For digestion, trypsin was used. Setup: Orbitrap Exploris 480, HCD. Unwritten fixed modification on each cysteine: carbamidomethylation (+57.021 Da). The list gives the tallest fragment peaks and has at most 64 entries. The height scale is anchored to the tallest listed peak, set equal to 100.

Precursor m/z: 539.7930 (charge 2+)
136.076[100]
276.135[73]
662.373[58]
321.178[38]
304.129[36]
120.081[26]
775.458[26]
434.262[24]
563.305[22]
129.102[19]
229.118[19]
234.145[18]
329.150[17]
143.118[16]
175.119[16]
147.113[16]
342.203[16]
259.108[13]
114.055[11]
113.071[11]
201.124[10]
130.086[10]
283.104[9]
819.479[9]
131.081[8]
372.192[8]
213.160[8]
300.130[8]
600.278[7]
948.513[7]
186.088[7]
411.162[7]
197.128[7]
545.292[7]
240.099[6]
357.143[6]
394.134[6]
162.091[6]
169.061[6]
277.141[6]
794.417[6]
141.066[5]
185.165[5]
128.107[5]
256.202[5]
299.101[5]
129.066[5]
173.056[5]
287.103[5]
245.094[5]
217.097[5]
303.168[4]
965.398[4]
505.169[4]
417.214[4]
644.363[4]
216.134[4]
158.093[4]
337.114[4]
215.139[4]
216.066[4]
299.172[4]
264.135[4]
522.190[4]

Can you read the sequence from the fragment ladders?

Precursor at m/z 539.7930 and 2+, hence neutral mass 1077.571 Da.

y series from the C-terminal end, starting value H2O + H+ (19.018):
y1 147.113: +128.095 = K
y2 234.145: +87.032 = S
y3 321.178: +87.033 = S
y4 434.262: +113.084 = L/I
y5 563.305: +129.043 = E
y6 662.373: +99.068 = V
y7 775.458: +113.085 = L/I
Taking the last y ion from MH+ leaves 303.12 = a gap that fits M(+15.99) + R (order open)

For the b series, read from the N-terminus and start from a proton (1.007):
b1 141.066: +140.059 = N with the terminal +26.02
b2 304.129: +163.063 = Y
b3 417.214: +113.085 = L/I

Peptide matched to the spectrum: [Delta:H(2)C(2)]-NYIVEISSK, computed mass 1077.571 Da. Note that the steps do not separate L from I.

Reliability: fairly high, 85%
Annotated peaks: 147.113: y1; 234.145: y2; 321.178: y3; 434.262: y4; 563.305: y5; 662.373: y6; 775.458: y7; 141.066: b1; 304.129: b2; 417.214: b3; 129.102: y1-18; 130.086: y1-17; 216.134: y2-18; 303.168: y3-18; 545.292: y5-18; 644.363: y6-18; 287.103: b2-17; 113.071: a1; 276.135: a2; 185.165: int. IV-28; 201.124: int. IS; 213.160: int. IV; 229.118: int. VE; 342.203: int. IVE; 136.076: immonium Y